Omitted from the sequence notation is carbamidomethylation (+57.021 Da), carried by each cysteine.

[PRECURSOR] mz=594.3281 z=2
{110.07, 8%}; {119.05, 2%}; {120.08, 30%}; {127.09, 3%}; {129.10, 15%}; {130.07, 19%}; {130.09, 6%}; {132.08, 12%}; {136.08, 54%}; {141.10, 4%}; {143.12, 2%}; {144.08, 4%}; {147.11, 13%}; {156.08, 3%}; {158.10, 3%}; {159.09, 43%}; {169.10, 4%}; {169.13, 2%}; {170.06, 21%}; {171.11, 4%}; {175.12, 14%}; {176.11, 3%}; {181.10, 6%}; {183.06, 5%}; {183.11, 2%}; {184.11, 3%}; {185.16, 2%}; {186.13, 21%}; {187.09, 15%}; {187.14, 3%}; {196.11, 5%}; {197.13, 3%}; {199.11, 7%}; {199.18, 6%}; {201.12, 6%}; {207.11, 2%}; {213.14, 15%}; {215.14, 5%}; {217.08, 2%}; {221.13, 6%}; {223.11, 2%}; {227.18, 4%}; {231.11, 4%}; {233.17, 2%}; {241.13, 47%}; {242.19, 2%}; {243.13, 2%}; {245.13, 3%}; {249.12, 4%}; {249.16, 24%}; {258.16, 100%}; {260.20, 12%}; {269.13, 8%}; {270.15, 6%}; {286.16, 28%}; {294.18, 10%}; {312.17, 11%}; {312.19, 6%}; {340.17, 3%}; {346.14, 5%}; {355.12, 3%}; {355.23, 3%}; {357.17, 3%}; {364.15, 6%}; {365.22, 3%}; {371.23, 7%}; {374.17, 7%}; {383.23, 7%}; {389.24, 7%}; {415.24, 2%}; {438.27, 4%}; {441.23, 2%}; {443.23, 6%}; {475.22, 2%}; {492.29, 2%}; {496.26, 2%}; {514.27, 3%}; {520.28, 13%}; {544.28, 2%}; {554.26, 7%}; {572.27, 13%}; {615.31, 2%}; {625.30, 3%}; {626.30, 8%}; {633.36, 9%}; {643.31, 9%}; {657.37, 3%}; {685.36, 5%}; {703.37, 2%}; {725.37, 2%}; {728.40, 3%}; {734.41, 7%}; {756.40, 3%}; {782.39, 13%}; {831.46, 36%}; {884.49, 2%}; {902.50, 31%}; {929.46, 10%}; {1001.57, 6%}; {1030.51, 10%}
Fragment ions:
  147.11 y1
  260.20 y2
  389.24 y3
  520.28 y4
  633.36 y5
  734.41 y6
  831.46 y7
  902.50 y8
  1001.57 y9
  286.16 b2
  129.10 y1-H2O
  130.09 y1-NH3
  242.19 y2-H2O
  371.23 y3-H2O
  884.49 y8-H2O
  258.16 a2
  270.15 int. APT
  294.18 int. PTL-H2O
  312.19 int. PTL
  374.17 int. LME
  383.23 int. APTL
  443.23 int. PTLM
  475.22 int. TLME
  572.27 int. PTLME
  685.36 int. PTLMEL
  159.09 imm. W
Putative peptide: WVAPTLMELK
Confidence: 0.99
Mods: none
Elemental formula: C56H90N12O14S
Precursor mass error: -0.3 ppm
Cleavages seen: 9 of 9
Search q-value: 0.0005
Order taken from the database: none

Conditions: Species in the dataset: Spodoptera frugiperda and Trichoplusia ni. Experimental condition: strain: Sf21; material: cells; extract: tryptic peptides, high pH reversed-phase prefractionated; method: MaxQuant Andromeda peak list, HCD FTMS. Protease: trypsin. Fragment peaks have been charge-reduced to 1+ wherever their charge could be determined.